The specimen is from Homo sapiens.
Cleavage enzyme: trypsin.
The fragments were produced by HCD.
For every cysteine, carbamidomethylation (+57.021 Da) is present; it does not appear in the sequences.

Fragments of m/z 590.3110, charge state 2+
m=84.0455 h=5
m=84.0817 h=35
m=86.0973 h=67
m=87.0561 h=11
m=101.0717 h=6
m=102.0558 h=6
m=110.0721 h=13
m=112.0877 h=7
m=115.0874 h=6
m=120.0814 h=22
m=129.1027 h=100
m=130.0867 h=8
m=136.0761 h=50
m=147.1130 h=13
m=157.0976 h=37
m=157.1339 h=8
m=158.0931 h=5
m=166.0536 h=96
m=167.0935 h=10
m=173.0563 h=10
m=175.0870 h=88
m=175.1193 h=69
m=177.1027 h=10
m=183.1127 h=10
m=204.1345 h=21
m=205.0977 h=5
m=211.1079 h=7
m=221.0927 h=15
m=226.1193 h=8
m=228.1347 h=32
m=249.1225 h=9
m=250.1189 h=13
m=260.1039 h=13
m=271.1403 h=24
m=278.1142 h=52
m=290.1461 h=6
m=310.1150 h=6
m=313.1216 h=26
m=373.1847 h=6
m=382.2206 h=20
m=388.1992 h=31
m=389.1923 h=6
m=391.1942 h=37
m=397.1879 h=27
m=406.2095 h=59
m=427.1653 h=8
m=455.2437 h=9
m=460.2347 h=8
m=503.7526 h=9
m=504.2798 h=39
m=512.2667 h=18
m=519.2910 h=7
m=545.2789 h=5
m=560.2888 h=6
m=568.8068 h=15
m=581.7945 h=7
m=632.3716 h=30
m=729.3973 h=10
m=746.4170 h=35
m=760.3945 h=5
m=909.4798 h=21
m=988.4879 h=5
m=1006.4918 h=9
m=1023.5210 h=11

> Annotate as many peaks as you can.
y1 +R (175.1193), y2 +D (290.1461), y3 +T (391.1942), y4 +L (504.2798), y5 +K (632.3716), y6 +N (746.4170), y7 +Y (909.4798), y7(2+) (455.2437), y8 +N (1023.5210), y8(2+) (512.2667), b1 +[+43.0058]-L (157.0976), b2 +N (271.1403), y1-NH3 (158.0931), y3-H2O (373.1847), y6-NH3 (729.3973), y8-NH3 (1006.4918), y8-NH3(2+) (503.7526), a1 (129.1027), a3 (406.2095), parent-NH3(2+) (581.7945), int. NY-CO (250.1189), int. NY (278.1142), int. YNKL (519.2910), Imm-K-NH3 (84.0817), Imm-L/I (86.0973), Imm-N (87.0561), Imm-R-NH3 (112.0877), Imm-Y (136.0761)

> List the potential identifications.
[+43.0058]-LNYNKLTDR
Confidence in the match: near certain
Other contenders: none in contention

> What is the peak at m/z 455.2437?
The annotation at m/z 455.2437 is y7(2+), which stands for the last 7 residues (YNKLTDR), charge 2+.